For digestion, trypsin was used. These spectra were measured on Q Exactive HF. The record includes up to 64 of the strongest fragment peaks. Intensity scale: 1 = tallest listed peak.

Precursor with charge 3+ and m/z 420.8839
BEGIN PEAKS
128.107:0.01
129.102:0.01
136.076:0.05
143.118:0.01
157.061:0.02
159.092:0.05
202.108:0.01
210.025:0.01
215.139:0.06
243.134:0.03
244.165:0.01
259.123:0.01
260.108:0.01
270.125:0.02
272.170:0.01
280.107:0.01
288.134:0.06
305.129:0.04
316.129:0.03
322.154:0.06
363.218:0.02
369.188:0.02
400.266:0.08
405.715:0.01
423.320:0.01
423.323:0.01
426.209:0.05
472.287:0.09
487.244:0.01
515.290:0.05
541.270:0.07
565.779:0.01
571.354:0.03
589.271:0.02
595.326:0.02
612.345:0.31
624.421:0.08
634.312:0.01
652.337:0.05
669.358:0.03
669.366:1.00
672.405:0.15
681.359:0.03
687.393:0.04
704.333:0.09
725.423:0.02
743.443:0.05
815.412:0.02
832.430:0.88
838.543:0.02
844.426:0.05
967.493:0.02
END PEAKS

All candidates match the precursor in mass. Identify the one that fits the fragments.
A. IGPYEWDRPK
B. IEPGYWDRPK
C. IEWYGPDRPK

C, sequence IEWYGPDRPK. Matches (b and y ions) = 3 for A, 4 for B and 7 for C.

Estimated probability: 99%
Peak assignments: 129.102: y1-H2O, 136.076: immonium Y, 159.092: immonium W, 215.139: a2, 243.134: b2, 244.165: y2, 288.134: internal EW-CO, 316.129: internal EW, 369.188: internal PDR, 400.266: y3, 426.209: internal GPDR, 515.290: y4, 612.345: y5, 652.337: y6-NH3, 669.366: y6, 832.430: y7